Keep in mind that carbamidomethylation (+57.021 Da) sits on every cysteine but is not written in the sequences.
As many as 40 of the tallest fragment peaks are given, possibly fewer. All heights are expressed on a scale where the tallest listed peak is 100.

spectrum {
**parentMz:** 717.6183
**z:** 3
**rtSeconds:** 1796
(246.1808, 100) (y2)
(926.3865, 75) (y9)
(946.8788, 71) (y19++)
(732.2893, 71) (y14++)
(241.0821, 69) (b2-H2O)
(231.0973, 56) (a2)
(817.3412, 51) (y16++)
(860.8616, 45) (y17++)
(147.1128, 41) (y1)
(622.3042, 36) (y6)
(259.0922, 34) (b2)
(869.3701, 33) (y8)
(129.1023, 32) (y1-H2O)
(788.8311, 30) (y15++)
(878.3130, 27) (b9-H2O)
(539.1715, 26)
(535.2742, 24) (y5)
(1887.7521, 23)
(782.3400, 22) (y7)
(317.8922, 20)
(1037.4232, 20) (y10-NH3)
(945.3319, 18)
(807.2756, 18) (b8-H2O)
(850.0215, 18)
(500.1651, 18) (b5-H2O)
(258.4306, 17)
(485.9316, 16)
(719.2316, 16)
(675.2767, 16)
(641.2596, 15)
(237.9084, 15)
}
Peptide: EEGDSGIDANSQGSCSSSDVK and a sodium ion in place of a proton (+21.982 Da), position not fixed by the fragments
Assignment confidence: strong, 90%
Alternatives: none
Protein's organism: Trichoplusia ni
Neutral mass: 2149.833 Da

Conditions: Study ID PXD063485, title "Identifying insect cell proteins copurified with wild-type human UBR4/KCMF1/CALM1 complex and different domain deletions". This sample is of Trichoplusia ni origin. Experimental condition: strain: High Five cells; material: purified recombinant human UBR4/KCMF1/CALM1 complex with copurified insect proteins; extract: HisTrap affinity and size-exclusion purification. Protease used: trypsin. Fragment spectra were generated by HCD and measured on Orbitrap Exploris 480.